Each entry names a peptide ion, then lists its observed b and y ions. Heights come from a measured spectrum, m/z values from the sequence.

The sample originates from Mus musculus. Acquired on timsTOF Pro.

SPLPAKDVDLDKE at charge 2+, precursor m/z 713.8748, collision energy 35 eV
298.1761[1.00] b3 | 391.1823[0.88] y3 | 466.2660[0.71] b5 | 504.2664[0.85] y4 | 594.3610[0.22] b6 | 619.2933[0.61] y5 | 709.3879[0.65] b7 | 718.3618[0.27] y6 |
833.3887[0.26] y7 | 923.4833[0.79] b9 | 1032.5208[0.70] y9

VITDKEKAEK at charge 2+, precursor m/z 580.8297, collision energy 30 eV
314.2074[0.71] b3 | 347.1925[0.20] y3 | 429.2344[0.39] b4 | 475.2875[0.45] y4 | 557.3293[0.38] b5 | 604.3301[0.18] y5 | 686.3719[0.23] b6 | 732.4250[0.49] y6 |
847.4520[0.65] y7 | 885.5040[0.19] b8 | 948.4996[1.00] y8 | 1014.5466[0.38] b9 | 1061.5837[0.44] y9

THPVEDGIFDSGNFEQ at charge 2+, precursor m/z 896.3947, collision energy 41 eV
435.2350[0.31] b4 | 537.2303[0.43] y4 | 564.2776[0.43] b5 | 594.2518[0.46] y5 | 679.3046[0.34] b6 | 681.2839[0.59] y6 | 736.3260[0.49] b7 | 796.3108[0.24] y7 |
849.4101[1.00] b8 | 943.3792[0.19] y8 | 996.4785[0.36] b9

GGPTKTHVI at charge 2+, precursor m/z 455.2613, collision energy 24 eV
368.2292[0.31] y3 | 469.2769[0.71] y4 | 542.2933[0.37] b6 | 597.3719[0.51] y5 | 679.3522[1.00] b7 | 698.4196[0.64] y6 | 778.4206[0.68] b8 | 795.4723[0.23] y7

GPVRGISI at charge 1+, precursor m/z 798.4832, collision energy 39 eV
389.2395[1.00] y4 | 410.2510[0.85] b4 | 467.2725[0.92] b5 | 545.3406[1.00] y5 | 580.3566[0.77] b6 | 667.3886[0.79] b7 | 741.4617[1.00] y7

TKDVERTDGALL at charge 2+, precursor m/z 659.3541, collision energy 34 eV
316.2231[0.53] y3 | 345.1768[1.00] b3 | 573.2878[0.71] b5 | 589.3192[0.25] y6 | 745.4203[0.50] y7 | 874.4629[0.22] y8 | 945.4636[0.53] b8 | 973.5313[0.23] y9 |
1002.4850[0.11] b9 | 1073.5222[0.76] b10 | 1088.5582[0.41] y10

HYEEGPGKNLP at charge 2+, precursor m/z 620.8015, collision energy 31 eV
301.1295[1.00] b2 | 343.1976[0.22] y3 | 430.1721[0.19] b3 | 559.2147[0.35] b4 | 616.2361[0.41] b5 | 682.3882[0.26] y7 | 770.3104[0.31] b7 | 811.4308[0.16] y8 |
898.4053[0.56] b8 | 940.4734[0.14] y9 | 1012.4483[0.55] b9 | 1103.5367[0.34] y10

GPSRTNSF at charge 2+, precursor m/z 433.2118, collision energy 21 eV
367.1612[0.84] y3 | 398.2146[0.42] b4 | 468.2089[0.80] y4 | 499.2623[0.86] b5 | 613.3052[1.00] b6 | 624.3100[0.31] y5 | 700.3373[0.90] b7 | 711.3420[0.67] y6